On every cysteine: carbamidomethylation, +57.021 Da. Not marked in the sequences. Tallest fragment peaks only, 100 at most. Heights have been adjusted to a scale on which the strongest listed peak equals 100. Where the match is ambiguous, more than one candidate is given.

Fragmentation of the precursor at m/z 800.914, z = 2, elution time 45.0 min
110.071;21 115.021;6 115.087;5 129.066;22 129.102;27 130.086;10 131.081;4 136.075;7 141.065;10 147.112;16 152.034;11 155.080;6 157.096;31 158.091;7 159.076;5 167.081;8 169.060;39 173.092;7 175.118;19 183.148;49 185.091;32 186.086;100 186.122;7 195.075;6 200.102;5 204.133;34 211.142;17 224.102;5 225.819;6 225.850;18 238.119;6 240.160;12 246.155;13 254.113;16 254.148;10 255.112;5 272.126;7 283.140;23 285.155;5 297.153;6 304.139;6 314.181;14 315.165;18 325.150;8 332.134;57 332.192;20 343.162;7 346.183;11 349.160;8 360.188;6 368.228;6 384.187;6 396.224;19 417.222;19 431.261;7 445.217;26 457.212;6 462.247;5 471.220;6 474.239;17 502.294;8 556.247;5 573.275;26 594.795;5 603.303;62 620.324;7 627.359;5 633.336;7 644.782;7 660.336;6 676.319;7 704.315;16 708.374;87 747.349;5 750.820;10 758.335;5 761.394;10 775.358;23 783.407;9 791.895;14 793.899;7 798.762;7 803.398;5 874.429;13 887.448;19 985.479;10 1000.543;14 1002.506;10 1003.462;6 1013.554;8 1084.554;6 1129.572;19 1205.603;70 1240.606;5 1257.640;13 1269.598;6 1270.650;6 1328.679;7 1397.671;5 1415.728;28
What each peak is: 147.112 y1 +K | 204.133 y2 +G | 332.192 y3 +Q | 431.261 y4 +V | 502.294 y5 +A | 633.336 y6 +M | 761.394 y7 +Q | 1205.603 y11 | 603.303 y11++ | 1415.728 y13 +PL | 708.374 y13++ | 186.086 b2 +GQ | 283.140 b3 +P | 396.224 b4 +L | 129.102 y1-H2O | 130.086 y1-NH3 | 186.122 y2-H2O | 314.181 y3-H2O | 315.165 y3-NH3 | 594.795 y11-NH3++ | 169.060 b2-NH3 | 158.091 a2 | 368.228 a4 | 167.081 int(PD[-18.0106]-CO) | 183.148 int(PL-CO) | 195.075 int(PD[-18.0106]) | 211.142 int(PL) | 285.155 int(VQG) | 332.134 int(PD[-18.0106]H) | 445.217 int(LPD[-18.0106]H) | 573.275 int(PD[-18.0106]HLQ) | 704.315 int(PD[-18.0106]HLQM) | 110.071 immonium H
Possible sequences:
#1 GQPLPD[-18.0106]HLQMAVQGK	highly likely, 85%
#2 anything else	less likely, 15%
Modifications: dehydration on D6
Chemical formula: C70H113N21O20S
Calculated monoisotopic mass: 1599.8191 Da
Bond coverage: 10 of 14
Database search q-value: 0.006
Protein: SWI/SNF-related matrix-associated actin-dependent regulator of chromatin subfamily A member 4 (SMARCA4, P51532)
Position in protein: 193-207
Measured neutral mass: 1599.813 Da
Residues whose order the peaks leave open: G1-Q2, P5-L8

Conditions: This one is from Homo sapiens. Conditions of this sample: strain: Expi293F; material: purified recombinant PBAF complex bound to acetylated nucleosome; treatment: DSS cross-linking with ADP-BeF3. Protein cleavage by trypsin. Peptides were fragmented with HCD and the spectra were recorded on Q Exactive.